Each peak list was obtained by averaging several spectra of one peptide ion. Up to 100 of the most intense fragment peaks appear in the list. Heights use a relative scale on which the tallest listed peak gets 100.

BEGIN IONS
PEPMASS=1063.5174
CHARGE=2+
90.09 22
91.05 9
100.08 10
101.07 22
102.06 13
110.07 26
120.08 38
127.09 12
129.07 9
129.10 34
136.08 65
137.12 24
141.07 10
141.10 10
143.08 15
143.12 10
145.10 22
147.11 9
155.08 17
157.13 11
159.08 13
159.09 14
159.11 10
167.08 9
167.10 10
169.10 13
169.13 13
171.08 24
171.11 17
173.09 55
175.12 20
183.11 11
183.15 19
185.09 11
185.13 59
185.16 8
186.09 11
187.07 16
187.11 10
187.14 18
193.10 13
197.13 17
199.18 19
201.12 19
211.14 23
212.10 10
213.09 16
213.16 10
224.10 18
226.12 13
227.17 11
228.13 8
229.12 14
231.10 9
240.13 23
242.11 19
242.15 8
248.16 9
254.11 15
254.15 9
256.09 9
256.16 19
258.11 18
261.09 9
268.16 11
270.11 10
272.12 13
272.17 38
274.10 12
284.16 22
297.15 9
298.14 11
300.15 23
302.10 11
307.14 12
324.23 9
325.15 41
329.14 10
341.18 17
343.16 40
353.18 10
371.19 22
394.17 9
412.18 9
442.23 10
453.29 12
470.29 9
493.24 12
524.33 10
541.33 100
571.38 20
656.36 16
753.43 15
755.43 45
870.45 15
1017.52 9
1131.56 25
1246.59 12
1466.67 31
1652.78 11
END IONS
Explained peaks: 185.13 y1 | 256.16 y2 | 470.29 y4 | 541.33 y5 | 656.36 y6 | 755.43 y7 | 870.45 y8 | 1017.52 y9 | 1131.56 y10 | 1246.59 y11 | 1466.67 y13 | 1652.78 y15 | 173.09 b2 | 155.08 b2-H2O | 242.11 b3-H2O | 343.16 b4-H2O | 145.10 a2 | 300.15 internal DAL | 120.08 Imm-F | 136.08 Imm-Y
Top candidate: ATSTISVGYDNFDVDALTAR(+10.01), probability 99%
Mods: a heavy SILAC label on R20 | Formula: C85[13C]6H142N20[15N]4O34 | Monoisotopic mass: 2125.0203 Da | Intensity explained: 35% | Bonds covered: 13 of 19 | From protein: Glyoxylate/hydroxypyruvate reductase B (ghrB, P37666) | Organism: Escherichia coli | Order not fixed by the main ion series: A1-T2, S3-I5, S6-V7, G8-Y9, L17-T18

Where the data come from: The sample was sourced from Escherichia coli. Precursors were fragmented using HCD.